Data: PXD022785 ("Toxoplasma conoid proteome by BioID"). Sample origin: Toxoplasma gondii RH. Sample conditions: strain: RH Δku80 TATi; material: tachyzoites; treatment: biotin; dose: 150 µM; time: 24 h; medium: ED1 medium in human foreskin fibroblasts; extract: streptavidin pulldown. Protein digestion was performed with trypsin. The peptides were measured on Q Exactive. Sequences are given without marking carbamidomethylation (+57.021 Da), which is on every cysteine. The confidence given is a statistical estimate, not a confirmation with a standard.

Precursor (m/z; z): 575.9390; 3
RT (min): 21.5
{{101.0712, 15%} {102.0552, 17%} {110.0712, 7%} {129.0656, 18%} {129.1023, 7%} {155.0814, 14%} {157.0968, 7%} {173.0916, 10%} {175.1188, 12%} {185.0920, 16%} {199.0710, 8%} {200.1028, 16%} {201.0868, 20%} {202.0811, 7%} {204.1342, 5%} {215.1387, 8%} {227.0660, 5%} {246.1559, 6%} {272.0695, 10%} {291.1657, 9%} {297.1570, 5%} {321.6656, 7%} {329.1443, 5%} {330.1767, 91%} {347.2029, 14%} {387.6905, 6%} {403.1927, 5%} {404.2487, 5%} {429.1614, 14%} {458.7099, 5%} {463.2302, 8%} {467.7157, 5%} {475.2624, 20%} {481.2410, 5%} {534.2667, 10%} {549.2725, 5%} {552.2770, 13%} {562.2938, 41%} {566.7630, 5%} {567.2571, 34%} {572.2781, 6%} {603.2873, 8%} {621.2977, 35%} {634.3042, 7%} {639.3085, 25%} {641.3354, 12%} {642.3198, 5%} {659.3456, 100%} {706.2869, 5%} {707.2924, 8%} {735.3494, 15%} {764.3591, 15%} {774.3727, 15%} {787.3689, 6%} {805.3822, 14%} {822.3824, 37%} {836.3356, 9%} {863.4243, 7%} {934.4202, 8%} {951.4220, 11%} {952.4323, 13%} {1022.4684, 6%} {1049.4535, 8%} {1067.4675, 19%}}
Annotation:
- 175.1188: y1
- 246.1559: y2
- 347.2029: y3
- 475.2624: y4
- 562.2938: y5
- 659.3456: y6
- 330.1767: y6^2+
- 774.3727: y7
- 387.6905: y7^2+
- 481.2410: b4
- 552.2770: b5
- 639.3085: b6
- 952.4323: b9
- 1067.4675: b10
- 641.3354: y6-18
- 642.3198: y6-17
- 321.6656: y6-17^2+
- 463.2302: b4-18
- 534.2667: b5-18
- 621.2977: b6-18
- 805.3822: b8-18
- 403.1927: b8-18^2+
- 934.4202: b9-18
- 467.7157: b9-18^2+
- 1049.4535: b10-18
- 102.0552: a1
- 215.1387: a2
- 155.0814: internal TA-18
- 157.0968: internal SP-28
- 173.0916: internal TA
- 185.0920: internal SP
- 429.1614: internal PSED
- 101.0712: Q immonium
- 110.0712: H immonium
What it could be:
* ELTHASPSEDPSQTAR - 99%
Elemental formula: C70H112N22O29 | Mass error: -0.8 ppm | Matched intensity: 66% | Bond coverage: 10 of 15 | From protein: Uncharacterized protein (TGRH88_050710, A0A7J6JX58) | Neutral mass: 1724.795 Da